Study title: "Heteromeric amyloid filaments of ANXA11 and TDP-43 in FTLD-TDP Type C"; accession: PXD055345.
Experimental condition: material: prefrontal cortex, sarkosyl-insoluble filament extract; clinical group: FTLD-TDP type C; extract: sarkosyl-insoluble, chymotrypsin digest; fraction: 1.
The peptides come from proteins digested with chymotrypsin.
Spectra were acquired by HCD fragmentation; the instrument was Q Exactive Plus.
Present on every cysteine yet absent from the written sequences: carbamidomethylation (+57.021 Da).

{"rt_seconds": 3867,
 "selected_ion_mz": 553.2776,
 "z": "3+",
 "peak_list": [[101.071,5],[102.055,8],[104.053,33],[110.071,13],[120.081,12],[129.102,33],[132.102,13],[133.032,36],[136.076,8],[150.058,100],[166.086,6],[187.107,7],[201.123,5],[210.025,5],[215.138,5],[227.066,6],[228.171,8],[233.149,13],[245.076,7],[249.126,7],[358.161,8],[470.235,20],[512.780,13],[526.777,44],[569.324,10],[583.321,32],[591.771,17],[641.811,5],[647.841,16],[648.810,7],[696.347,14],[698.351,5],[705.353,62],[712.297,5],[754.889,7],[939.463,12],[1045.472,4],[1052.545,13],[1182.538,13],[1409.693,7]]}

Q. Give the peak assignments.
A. y1 +M (150.058), y2 +V (249.126), b2 +VK (228.171), b8 (939.463), b8++ (470.235), b9 +I (1052.545), b9++ (526.777), b10++ +I (583.321), b11++ +E (647.841), b12 +D (1409.693), b12++ (705.353), b13++ +V (754.889), b12-H2O++ (696.347), internal ED-H2O (227.066), internal ED (245.076), internal IED (358.161), imm E (102.055), imm M (104.053), imm H (110.071)

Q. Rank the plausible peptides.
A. VKHTRDSDIIEDVM [confident, 99%]

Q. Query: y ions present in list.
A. y1 and y2.

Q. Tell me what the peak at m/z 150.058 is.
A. Assignment for m/z 150.058: y1, i.e. the last residue (M), charge 1+.

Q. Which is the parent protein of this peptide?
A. Endonuclease domain-containing 1 protein (ENDOD1, O94919), residues 237 to 250.